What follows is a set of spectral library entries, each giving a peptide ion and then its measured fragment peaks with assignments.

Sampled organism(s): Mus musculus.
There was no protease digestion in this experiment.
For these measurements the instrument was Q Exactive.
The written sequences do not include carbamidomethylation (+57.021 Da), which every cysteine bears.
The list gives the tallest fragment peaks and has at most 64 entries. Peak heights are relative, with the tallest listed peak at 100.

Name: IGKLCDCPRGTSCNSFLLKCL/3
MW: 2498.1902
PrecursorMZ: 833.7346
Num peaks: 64
101.070 2
102.055 3
110.071 5
120.080 10 Imm-F
129.102 41
133.042 4 Imm-C(cam)
136.075 7
147.076 2
159.091 3
173.128 2
186.123 7
201.123 2
217.117 5
226.154 2
227.102 2
242.184 3
274.120 3 y(2)-H2O+
292.132 17 y(2)+
299.206 3 b(3)+
314.169 23
355.064 2
371.162 2
412.290 5 b(4)+
420.227 7 y(3)+
453.206 2
470.232 4
654.345 2
669.294 2
687.344 3 b(6)+
796.038 6 y(20)+++
796.706 3
822.413 2
828.395 3
832.094 2
835.382 4
854.870 2
885.409 3
913.401 2
927.397 3 b(16)++
970.453 3
982.450 2
983.948 4 b(17)++
1026.490 2
1035.940 2 y(17)-NH3++
1040.507 5 b(18)++
1041.958 2
1044.452 7 y(17)++
1044.977 4
1100.982 5 y(18)++
1101.502 5
1649.760 4
1796.799 3
1812.845 6 y(15)+
1814.822 2
1853.787 13 b(16)+
1927.904 2 y(16)+
1940.926 3
1966.889 16 b(17)+
2080.969 9
2202.977 4
2208.039 9 b(19)+
2329.070 5 y(19)+
2368.104 15 b(20)+
2499.192 100 precursor+
P(correct): 0.99

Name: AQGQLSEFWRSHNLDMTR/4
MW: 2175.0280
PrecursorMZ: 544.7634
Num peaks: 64
101.069 7 Imm-Q
102.055 10 Imm-E
110.072 18 Imm-H
120.081 46 Imm-F
129.102 53
132.102 7
136.075 23
143.117 5
146.063 6
157.133 6
159.091 8 Imm-W
166.086 5
169.060 7
173.128 13 int LS-CO
174.058 4
175.119 6 y(1)+
183.149 4
186.087 21 int QG
197.128 6
200.102 12 b(2)+
200.138 5
201.123 10 int LS
207.098 10
215.138 7
219.149 5
240.134 4
257.124 8 b(3)+
297.120 8
331.091 5
365.143 11
371.230 5
407.206 8 y(3)+
465.248 4
488.248 4
522.227 6 y(4)+
535.309 4
536.295 5
598.280 5
629.853 4
630.369 5
635.303 6 y(5)+
637.318 5
646.319 6
689.342 6
692.365 5
774.452 4
848.413 6
868.425 6
886.441 9
957.477 10
1048.586 10
1088.577 85
1315.618 11 y(10)+
1369.757 11
1447.702 6
1452.727 5
1462.689 23 y(11)+
1591.730 23 y(12)+
1678.763 100 y(13)+
1773.851 6 y(14)-H2O+
1791.853 58 y(14)+
1901.892 8 y(15)-H2O+
1976.918 20 y(16)+
2046.997 10
P(correct): 0.99

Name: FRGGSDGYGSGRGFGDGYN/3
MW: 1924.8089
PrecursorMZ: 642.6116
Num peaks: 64
102.055 4
106.050 4
110.071 14
115.087 3
116.034 2 y(1)-NH3+
119.049 3
120.080 13 Imm-F
129.102 25
130.049 3
133.060 54 y(1)+
136.075 52 Imm-Y
147.076 2
193.096 4
201.122 6
233.124 2
240.134 2
287.149 2 b(2)-NH3+
296.123 3 y(2)+
610.953 3
612.738 2
620.276 14 b(6)+
621.109 4
621.364 7
621.619 3
671.387 4
671.637 4
677.294 12 b(7)+
679.902 3
680.148 4
707.102 3
707.393 2
729.818 2 b(15)++
734.306 3
738.329 3
788.332 8
802.341 3
809.490 3
812.353 6
840.362 5 b(8)+
888.371 3 b(18)-H2O++
888.855 2
906.547 16
1069.421 4 y(11)-NH3+
1086.443 2 y(11)+
1146.478 2
1197.525 7 b(12)+
1373.631 8 a(14)+
1401.626 11 b(14)+
1414.812 8
1425.777 5
1438.875 7
1502.354 4
1555.639 2
1573.669 52 b(16)+
1612.660 7
1630.691 100 b(17)+
1747.743 14
1751.868 41
1765.760 90 a(18)+
1793.754 89 b(18)+
1821.963 5
1960.010 3
2096.075 14
2481.401 7
P(correct): 0.99